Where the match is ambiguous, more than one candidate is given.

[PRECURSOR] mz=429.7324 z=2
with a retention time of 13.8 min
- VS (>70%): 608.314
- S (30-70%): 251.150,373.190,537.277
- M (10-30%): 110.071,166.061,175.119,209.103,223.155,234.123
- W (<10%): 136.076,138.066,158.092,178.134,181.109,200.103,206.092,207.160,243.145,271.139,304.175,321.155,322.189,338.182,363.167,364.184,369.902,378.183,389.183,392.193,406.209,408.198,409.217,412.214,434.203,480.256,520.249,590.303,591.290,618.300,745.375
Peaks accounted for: 175.119 is y1 +R | 338.182 is y2 +Y | 409.217 is y3 +A | 480.256 is y4 +A | 537.277 is y5 +G | 608.314 is y6 +A | 745.375 is y7 +H | 373.190 is y7 2+ | 251.150 is b2 +LH | 322.189 is b3 +A | 158.092 is y1-NH3 | 321.155 is y2-NH3 | 392.193 is y3-NH3 | 520.249 is y5-NH3 | 591.290 is y6-NH3 | 304.175 is b3-H2O | 223.155 is a2 | 181.109 is int. HA-CO | 200.103 is int. AGA | 209.103 is int. HA | 271.139 is int. AGAA | 363.167 is int. GAAY | 110.071 is H immonium | 136.076 is Y immonium
Candidates: {"LHAGAAYR": 0.99}
PTMs: none
Error: -0.6 ppm
Intensity explained: 81%
Observed mass: 857.450 Da

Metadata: Recorded for this sample: run type: standard. Fragmentation by HCD. Origin: chemical peptide synthesis.